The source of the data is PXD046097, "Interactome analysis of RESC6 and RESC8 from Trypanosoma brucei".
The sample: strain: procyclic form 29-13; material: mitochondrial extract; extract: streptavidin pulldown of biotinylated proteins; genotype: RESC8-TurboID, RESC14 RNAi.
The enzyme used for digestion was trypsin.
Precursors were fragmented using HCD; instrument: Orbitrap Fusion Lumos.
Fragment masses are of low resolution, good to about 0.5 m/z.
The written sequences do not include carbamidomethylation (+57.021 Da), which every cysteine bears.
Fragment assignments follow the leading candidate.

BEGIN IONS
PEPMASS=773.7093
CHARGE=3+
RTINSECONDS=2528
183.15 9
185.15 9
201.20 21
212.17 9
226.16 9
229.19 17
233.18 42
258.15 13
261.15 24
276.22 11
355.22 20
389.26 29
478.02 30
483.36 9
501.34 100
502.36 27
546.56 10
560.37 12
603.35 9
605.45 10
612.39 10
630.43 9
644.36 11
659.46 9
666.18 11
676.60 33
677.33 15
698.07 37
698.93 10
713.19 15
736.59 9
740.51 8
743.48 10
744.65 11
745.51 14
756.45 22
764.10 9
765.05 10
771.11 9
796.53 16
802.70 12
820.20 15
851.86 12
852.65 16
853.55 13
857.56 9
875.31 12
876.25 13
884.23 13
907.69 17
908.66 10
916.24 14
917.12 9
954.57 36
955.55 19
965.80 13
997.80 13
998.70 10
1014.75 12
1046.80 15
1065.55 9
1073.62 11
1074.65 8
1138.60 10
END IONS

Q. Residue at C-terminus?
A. The residue is lysine (K).

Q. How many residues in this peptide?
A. Peptide length = 20 residues.

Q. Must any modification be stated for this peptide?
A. Affirmative: oxidation on M10.

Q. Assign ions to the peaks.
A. 201.20 = a2; 229.19 = b2; 258.15 = y2-H2O; 276.22 = y2; 478.02 = y9^2+; 483.36 = y5-H2O; 501.34 = y5; 502.36 = y5 13C; 546.56 = y10^2+; 612.39 = y6-H2O; 630.43 = y6; 676.60 = y12^2+; 698.07 = y18^3+; 743.48 = y7; 802.70 = y14^2+; 851.86 = y15^2+; 857.56 = y8; 916.24 = y16^2+; 954.57 = y9; 955.55 = y9 13C; 997.80 = y17^2+

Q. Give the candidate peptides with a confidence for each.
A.
  IDPYQVDHLM(ox)HPNLEPGAEK, probability 99%

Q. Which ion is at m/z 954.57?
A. The signal at m/z 954.57 corresponds to y9, namely the last 9 residues (PNLEPGAEK), charge 1+.

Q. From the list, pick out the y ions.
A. y2, y5, y6, y7, y8, y9, y10, y12, y14, y15, y16, y17 and y18.